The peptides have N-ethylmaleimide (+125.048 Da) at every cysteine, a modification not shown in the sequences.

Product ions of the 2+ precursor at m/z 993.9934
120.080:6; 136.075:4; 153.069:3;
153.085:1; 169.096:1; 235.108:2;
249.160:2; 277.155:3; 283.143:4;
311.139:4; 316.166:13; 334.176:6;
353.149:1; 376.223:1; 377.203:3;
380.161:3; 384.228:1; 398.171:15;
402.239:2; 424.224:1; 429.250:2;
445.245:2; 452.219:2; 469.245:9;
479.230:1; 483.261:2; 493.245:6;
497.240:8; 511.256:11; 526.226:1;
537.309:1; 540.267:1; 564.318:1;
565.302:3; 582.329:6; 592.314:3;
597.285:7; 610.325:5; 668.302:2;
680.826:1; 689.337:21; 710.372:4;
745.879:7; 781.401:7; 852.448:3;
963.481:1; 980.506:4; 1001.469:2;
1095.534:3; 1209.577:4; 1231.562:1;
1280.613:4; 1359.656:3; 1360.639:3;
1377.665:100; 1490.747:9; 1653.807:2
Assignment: VSFYLPANDQAALGYTEK
Reliability: 99%
Runners-up: none in contention
Formula: C91H135N21O29 | Error: -0.6 ppm | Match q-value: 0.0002
What each peak is: 120.080 immonium F, 136.075 immonium Y, 169.096 b2-H2O, 235.108 internal SF, 249.160 internal YL-CO, 277.155 internal YL, 283.143 internal PAN, 311.139 internal FY, 316.166 b3-H2O, 334.176 b3, 377.203 y3, 380.161 internal SFY-H2O, 384.228 internal QAAL, 398.171 internal SFY, 424.224 internal FYL, 445.245 internal YLPA, 469.245 a4, 479.230 b4-H2O, 497.240 b4, 511.256 internal SFYL, 526.226 internal PANDQ, 540.267 y4, 582.329 a5, 592.314 b5-H2O, 597.285 y5, 610.325 b5, 680.826 y13-NH3^2, 689.337 y13^2, 710.372 y6, 745.879 y14^2, 852.448 y8, 963.481 y9-NH3, 980.506 y9, 1095.534 y10, 1209.577 y11, 1280.613 y12, 1359.656 y13-H2O, 1360.639 y13-NH3, 1377.665 y13, 1490.747 y14, 1653.807 y15

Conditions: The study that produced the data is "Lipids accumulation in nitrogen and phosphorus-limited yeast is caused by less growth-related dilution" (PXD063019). Species in the dataset: Yarrowia lipolytica and Rhodotorula toruloides. Conditions of this sample: strain: IFO0880; material: cells; method: label-free data-dependent acquisition, Orbitrap Fusion Lumos. The proteins underwent trypsin digestion. Note that fragmentation was by HCD.